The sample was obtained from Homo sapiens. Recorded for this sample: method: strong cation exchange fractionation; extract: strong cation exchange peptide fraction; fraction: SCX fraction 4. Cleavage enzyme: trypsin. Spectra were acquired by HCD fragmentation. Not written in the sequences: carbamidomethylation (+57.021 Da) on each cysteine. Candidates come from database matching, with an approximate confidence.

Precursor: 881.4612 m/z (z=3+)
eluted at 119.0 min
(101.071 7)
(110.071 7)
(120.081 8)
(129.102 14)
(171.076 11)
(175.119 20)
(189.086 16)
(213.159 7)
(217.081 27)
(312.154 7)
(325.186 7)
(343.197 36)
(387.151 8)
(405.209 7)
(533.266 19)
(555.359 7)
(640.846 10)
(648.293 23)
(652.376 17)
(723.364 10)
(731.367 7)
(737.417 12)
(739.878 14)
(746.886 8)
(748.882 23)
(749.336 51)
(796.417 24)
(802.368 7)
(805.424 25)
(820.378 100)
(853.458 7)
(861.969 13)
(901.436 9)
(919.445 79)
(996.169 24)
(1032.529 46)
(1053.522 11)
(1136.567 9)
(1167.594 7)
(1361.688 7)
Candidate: KDVPPSINTTNIDTLLVATDQTER picked at isotope +1 (0.90)
Modifications: none
Molecular formula: C112H189N31O42
Intensity explained: 81%
Cleavages seen: 13 of 23
From protein: CCR4-NOT transcription complex subunit 1 (CNOT1, A5YKK6)
Position in protein: 1064-1087
Organism: Homo sapiens
Residues the ladder does not order: K1-V3, P4-I7, N8-N11, D13-T14, T22-E23
Fragment assignments: 175.119 is y1 | 405.209 is y3 | 533.266 is y4 | 648.293 is y5 | 749.336 is y6 | 820.378 is y7 | 919.445 is y8 | 1032.529 is y9 | 1361.688 is y12 | 343.197 is b3 | 737.417 is b7 | 1167.594 is b11 | 640.846 is b12++ | 748.882 is b14++ | 805.424 is b15++ | 861.969 is b16++ | 802.368 is y7-H2O | 901.436 is y8-H2O | 325.186 is b3-H2O | 739.878 is b14-H2O++ | 796.417 is b15-H2O++ | 853.458 is b16-NH3++ | 189.086 is int(DT-CO) | 213.159 is int(LV) | 217.081 is int(DT) | 312.154 is int(DVP) | 101.071 is immonium Q